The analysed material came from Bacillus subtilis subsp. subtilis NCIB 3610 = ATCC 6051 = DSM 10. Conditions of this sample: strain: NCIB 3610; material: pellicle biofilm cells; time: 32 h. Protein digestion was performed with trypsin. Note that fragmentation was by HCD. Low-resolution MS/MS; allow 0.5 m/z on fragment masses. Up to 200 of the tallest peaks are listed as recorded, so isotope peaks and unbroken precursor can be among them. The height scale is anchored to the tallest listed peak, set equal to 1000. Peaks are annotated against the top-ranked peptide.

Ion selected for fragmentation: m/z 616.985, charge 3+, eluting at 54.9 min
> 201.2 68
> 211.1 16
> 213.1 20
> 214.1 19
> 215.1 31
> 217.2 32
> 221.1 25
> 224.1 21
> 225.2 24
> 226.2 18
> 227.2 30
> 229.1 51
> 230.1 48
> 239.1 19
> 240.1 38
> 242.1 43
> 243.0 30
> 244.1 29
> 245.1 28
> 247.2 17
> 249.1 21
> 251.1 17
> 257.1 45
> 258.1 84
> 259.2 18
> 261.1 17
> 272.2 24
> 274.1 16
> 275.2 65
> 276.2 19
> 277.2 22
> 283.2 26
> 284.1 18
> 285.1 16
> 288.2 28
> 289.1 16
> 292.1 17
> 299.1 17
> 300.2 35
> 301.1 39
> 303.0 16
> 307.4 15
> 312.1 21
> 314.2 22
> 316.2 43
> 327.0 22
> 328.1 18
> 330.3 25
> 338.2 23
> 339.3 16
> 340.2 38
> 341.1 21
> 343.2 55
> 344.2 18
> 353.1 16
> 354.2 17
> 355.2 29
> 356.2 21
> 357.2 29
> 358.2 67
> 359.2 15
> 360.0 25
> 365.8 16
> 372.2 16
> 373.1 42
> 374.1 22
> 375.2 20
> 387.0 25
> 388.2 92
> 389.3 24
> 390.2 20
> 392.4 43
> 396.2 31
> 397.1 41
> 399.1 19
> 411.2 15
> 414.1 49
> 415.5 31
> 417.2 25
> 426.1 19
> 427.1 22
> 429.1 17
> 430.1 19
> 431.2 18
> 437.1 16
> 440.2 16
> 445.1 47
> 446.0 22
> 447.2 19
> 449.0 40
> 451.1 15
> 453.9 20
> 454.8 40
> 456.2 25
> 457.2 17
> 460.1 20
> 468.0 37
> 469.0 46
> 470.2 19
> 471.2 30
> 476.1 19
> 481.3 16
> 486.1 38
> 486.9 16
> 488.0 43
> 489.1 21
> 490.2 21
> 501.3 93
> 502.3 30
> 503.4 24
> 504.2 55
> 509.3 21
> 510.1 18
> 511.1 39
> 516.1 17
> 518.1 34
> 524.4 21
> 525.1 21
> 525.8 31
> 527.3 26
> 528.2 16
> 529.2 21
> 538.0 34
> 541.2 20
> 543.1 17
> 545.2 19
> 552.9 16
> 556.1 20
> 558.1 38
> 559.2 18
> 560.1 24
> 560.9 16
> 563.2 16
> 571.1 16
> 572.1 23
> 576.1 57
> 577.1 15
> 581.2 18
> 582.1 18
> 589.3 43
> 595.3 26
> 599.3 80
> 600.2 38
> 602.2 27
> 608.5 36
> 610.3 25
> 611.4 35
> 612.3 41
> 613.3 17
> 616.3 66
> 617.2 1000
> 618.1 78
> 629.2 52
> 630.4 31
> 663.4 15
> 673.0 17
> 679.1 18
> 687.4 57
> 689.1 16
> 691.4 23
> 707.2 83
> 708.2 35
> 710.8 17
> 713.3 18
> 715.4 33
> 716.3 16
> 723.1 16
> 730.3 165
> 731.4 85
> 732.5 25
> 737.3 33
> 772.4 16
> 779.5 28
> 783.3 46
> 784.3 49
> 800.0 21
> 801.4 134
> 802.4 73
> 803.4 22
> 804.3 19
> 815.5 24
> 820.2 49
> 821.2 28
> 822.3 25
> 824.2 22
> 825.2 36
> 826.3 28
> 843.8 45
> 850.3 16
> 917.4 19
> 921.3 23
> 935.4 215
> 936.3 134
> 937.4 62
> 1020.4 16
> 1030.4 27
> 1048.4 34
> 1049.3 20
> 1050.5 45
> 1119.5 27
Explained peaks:
  275.2 y2 +QK
  388.2 y3 +I
  501.3 y4 +L
  730.3 y6 +TQ
  365.8 y6(2+)
  801.4 y7 +A
  221.1 b2 +GY
  358.2 b3 +H
  445.1 b4 +S
  576.1 b5 +M
  707.2 b6 +M
  354.2 b6(2+)
  820.2 b7 +L
  935.4 b8 +D
  1048.4 b9 +I
  1119.5 b10 +A
  257.1 y2-H2O
  258.1 y2-NH3
  427.1 b4-H2O
  359.2 b3 13C
  389.3 y3 13C
  502.3 y4 13C
  577.1 b5 13C
  708.2 b6 13C
  802.4 y7 13C
  821.2 b7 13C
  936.3 b8 13C
  1049.3 b9 13C
Assignment: GYHSMMLDIATQLIQK
How sure: 0.99
Mods: none
Elemental formula: C81H133N21O24S2
Calculated mass: 1847.9274 Da
Matched intensity: 23%
Backbone bonds with an ion: 12 of 15
Protein's organism: Bacillus subtilis
Measured neutral mass: 1847.933 Da
Stretches of unproven order: G1-Y2, T11-Q12, Q15-K16